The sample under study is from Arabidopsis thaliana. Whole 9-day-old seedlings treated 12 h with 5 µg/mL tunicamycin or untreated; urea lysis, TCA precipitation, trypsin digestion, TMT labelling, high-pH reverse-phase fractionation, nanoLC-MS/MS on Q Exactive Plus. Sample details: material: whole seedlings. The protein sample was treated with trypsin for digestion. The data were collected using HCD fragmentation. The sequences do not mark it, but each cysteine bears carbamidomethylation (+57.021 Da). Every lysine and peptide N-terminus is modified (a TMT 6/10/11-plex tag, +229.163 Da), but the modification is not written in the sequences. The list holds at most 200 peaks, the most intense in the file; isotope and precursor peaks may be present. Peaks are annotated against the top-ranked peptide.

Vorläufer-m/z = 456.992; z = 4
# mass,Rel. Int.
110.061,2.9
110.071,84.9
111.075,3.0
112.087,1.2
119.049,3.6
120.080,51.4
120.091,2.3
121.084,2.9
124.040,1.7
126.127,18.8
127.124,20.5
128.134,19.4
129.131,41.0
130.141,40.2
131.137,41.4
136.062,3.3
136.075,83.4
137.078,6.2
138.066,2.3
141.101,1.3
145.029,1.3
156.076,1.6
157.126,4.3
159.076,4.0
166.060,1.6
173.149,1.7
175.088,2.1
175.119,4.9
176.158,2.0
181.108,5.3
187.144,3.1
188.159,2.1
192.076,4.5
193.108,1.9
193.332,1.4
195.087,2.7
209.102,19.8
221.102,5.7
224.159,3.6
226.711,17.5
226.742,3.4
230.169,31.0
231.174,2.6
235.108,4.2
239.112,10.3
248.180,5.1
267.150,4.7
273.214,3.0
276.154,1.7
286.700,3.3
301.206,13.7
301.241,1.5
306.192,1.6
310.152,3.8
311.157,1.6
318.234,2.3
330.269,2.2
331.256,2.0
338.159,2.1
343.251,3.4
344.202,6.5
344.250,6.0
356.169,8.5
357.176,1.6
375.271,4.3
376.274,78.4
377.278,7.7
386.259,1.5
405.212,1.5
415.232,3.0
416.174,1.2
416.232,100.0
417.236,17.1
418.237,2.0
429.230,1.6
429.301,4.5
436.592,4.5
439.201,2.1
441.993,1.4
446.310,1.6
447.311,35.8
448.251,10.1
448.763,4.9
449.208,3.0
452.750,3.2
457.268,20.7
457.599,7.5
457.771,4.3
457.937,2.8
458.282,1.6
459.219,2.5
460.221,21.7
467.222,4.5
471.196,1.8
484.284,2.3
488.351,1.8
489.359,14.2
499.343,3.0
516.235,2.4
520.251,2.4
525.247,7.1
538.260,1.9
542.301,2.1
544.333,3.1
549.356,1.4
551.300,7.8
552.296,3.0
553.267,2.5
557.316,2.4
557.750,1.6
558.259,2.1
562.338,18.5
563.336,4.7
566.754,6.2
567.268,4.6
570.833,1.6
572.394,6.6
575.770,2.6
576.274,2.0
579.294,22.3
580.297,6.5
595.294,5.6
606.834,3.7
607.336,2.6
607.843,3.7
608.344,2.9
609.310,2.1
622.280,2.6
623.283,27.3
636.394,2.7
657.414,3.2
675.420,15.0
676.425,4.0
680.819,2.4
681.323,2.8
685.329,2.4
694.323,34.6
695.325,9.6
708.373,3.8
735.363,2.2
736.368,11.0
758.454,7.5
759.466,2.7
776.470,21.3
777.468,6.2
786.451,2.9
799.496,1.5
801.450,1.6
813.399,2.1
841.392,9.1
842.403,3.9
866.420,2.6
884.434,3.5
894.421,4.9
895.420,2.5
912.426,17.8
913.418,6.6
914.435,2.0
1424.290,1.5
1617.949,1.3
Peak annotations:
  376.274 y1 +K
  447.311 y2 +A
  224.159 y2^2
  562.338 y3 +D
  675.420 y4 +L
  776.470 y5 +T
  301.206 b1 +A
  416.232 b2 +D
  579.294 b3 +Y
  694.323 b4 +D
  841.392 b5 +F
  912.426 b6 +A
  525.247 b7^2 +H
  575.770 b8^2 +T
  429.301 y2-H2O
  544.333 y3-H2O
  657.414 y4-H2O
  758.454 y5-H2O
  557.316 y8-H2O^2
  894.421 b6-H2O
  516.235 b7-H2O^2
  680.819 b10-H2O^2
  273.214 a1
  551.300 a3
  813.399 a5
  884.434 a6
  181.108 internal-AH-CO
  209.102 internal-AH
  221.102 internal-HT-H2O
  239.112 internal-HT
  310.152 internal-AHT
  356.169 internal-FAH
  467.222 internal-HTLD
  471.196 internal-DFAH
  110.071 imm H
  120.080 imm F
  136.075 imm Y
  230.169 whole tag
  126.127 tag reporter
  127.124 tag reporter
  128.134 tag reporter
  129.131 tag reporter
  130.141 tag reporter
  131.137 tag reporter
  111.075 imm H isotope
  121.084 imm F isotope
  137.078 imm Y isotope
  231.174 whole tag isotope
  311.157 internal-AHT isotope
  357.176 internal-FAH isotope
  377.278 y1 isotope
  417.236 b2 isotope
  418.237 b2 2nd isotope
  552.296 a3 isotope
  563.336 y3 isotope
  576.274 b8^2 isotope
  580.297 b3 isotope
  676.425 y4 isotope
  681.323 b10-H2O^2 isotope
  695.325 b4 isotope
  759.466 y5-H2O isotope
  777.468 y5 isotope
  842.403 b5 isotope
  895.420 b6-H2O isotope
  913.418 b6 isotope
  914.435 b6 2nd isotope
Plausible peptides:
- ADYDFAHTLDAK (99%)
Elemental formula: C77[13C]8H127N17[15N]2O25; Monoisotopic mass: 1823.9460 Da; Share of listed intensity explained: 73%; Bonds covered: 11 of 11; Observed mass: 1823.939 Da; Residues whose order the peaks leave open: none